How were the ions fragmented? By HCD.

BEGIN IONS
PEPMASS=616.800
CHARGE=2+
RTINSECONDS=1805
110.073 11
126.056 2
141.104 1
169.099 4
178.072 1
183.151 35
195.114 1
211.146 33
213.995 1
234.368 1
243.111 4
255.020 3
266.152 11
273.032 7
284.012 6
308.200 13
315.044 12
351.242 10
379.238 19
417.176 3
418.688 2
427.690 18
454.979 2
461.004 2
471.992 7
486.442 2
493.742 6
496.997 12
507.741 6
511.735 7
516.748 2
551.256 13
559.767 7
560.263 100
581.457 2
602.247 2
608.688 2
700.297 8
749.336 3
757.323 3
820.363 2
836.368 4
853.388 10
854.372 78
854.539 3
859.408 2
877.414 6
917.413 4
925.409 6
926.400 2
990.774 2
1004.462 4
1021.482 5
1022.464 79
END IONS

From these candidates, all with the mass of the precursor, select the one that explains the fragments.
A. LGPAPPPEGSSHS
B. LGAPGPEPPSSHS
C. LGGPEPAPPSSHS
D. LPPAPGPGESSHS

Option: D; peptide: LPPAPGPGESSHS. b and y ions with a match: 4 for A, 3 for B, 3 for C and 13 for D.

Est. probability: 0.99
Peak annotations: 110.073 [H immonium], 141.104 [int. PA-CO], 169.099 [int. PA], 183.151 [a2], 195.114 [int. PP], 211.146 [b2], 243.111 [y2], 266.152 [int. PPA], 308.200 [b3], 351.242 [a4], 379.238 [b4], 417.176 [y4], 418.688 [y9-H2O^2+], 427.690 [y9^2+], 511.735 [y11^2+], 551.256 [y12-H2O^2+], 560.263 [y12^2+], 700.297 [y7], 757.323 [y8], 836.368 [y9-H2O], 854.372 [y9], 925.409 [y10], 1004.462 [y11-H2O], 1022.464 [y11]